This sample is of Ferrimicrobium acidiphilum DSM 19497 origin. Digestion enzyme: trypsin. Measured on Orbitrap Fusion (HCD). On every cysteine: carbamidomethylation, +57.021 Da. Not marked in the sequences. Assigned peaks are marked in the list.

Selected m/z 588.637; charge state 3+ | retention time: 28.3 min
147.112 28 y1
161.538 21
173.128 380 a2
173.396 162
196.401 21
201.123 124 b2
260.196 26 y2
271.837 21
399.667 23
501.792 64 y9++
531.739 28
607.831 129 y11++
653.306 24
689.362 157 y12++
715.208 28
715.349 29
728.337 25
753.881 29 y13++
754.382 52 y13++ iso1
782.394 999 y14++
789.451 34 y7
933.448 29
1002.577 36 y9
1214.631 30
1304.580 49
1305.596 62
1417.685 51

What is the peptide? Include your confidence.
TVGEYPDGRPGEVFIK - 0.99

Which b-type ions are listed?
b2.